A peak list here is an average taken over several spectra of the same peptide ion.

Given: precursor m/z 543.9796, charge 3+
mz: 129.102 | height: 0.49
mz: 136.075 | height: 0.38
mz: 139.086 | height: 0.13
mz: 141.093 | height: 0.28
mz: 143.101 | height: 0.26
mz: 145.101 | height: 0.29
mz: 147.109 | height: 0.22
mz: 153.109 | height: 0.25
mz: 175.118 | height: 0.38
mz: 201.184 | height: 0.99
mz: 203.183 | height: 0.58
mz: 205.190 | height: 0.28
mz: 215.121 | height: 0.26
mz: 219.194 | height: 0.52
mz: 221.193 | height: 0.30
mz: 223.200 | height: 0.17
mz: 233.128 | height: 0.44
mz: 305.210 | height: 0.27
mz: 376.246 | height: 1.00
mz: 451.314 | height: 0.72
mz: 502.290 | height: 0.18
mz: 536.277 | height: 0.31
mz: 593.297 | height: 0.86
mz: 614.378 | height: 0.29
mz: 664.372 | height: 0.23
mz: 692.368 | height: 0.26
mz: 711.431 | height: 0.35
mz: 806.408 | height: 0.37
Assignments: y1 +K[iTRAQ8plex] (451.314), y2 +Y (614.378), y3 +P (711.431), b1 +[iTRAQ8plex]-A (376.246), b2 +C[Carbamidomethyl] (536.277), b3 +G (593.297), b4 +V (692.368), b5 +N (806.408), a4 (664.372), imm. Y (136.075), whole tag (305.210)
Ranking:
  [iTRAQ8plex]-AC[Carbamidomethyl]GVNIPYK[iTRAQ8plex] (very strong)
Formula: C59[13C]14H120N18[15N]2O19S
Calculated monoisotopic mass: 1628.9170 Da
Bond coverage: 8 of 8
Protein: Non-specific lipid-transfer protein 1 (LTP1, Q42589)
Position in protein: 99-107
Species: Arabidopsis thaliana

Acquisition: Species of origin: Arabidopsis thaliana. MS2 fragmentation method: HCD.